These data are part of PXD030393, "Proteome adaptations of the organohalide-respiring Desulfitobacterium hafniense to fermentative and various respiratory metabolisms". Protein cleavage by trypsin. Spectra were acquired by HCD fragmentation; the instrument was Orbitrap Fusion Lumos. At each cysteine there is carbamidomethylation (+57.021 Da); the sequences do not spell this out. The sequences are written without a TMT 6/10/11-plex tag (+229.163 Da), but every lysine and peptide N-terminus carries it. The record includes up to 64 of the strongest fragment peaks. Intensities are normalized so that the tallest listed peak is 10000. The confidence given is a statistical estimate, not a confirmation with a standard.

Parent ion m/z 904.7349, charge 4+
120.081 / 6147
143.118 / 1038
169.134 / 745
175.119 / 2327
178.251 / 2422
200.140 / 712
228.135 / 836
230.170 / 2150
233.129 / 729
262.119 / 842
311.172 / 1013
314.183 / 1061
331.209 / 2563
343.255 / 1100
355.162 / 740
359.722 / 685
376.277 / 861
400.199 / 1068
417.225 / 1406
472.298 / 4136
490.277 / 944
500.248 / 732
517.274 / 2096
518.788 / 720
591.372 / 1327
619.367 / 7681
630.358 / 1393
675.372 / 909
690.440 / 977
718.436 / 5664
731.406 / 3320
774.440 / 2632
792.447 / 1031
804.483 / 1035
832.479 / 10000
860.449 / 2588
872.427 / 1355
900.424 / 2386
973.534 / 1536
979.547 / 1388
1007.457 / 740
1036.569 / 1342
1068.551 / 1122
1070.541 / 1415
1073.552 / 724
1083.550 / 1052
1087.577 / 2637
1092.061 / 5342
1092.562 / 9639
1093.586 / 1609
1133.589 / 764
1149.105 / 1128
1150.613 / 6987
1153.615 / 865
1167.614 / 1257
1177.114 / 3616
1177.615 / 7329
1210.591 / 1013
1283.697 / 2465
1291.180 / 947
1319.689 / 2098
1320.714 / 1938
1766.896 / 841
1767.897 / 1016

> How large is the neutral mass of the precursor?
3614.910 Da; that is (m/z − 1.00728) times 4.

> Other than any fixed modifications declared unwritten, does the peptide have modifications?
No reportable modification.

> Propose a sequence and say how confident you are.
LEFVNFGGGIGIPYRPEQEPVNLETIGEGVR
Confidence: 99%
Also possible: -

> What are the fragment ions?
832.479 is b5, 1092.562 is y19++ M+1, 619.367 is b3, 1177.615 is y21++ M+1, 1150.613 is b9, 120.081 is F immonium, 718.436 is b4, 1092.061 is y19++, 472.298 is b2, 1177.114 is y21++, 731.406 is y7, 1087.577 is y10, 860.449 is y8, 331.209 is y3, 1283.697 is y12, 175.119 is y1, 230.170 is cleaved tag, 517.274 is y5, 1320.714 is b11, 1093.586 is b8, 973.534 is y9, 1070.541 is y10-NH3, 417.225 is internal PYR, 630.358 is y6, 979.547 is b6, 1036.569 is b7, 591.372 is a3, 343.255 is b1, 314.183 is y3-NH3, 1083.550 is y19-NH3++, 804.483 is a5, 1767.897 is y16 M+1, 311.172 is internal PVN, 690.440 is a4, 262.119 is internal NF, 1766.896 is y16, 228.135 is internal NL, 1133.589 is b9-NH3, 355.162 is internal PEQ, 500.248 is y5-NH3, 200.140 is internal NL-CO

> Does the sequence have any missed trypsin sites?
No site was missed.

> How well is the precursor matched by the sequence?
The error is +4.7 ppm relative to the theoretical m/z of 904.7307.

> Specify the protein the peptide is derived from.
Diaminopimelate decarboxylase (lysA, B8G0D4), residues 222 to 252.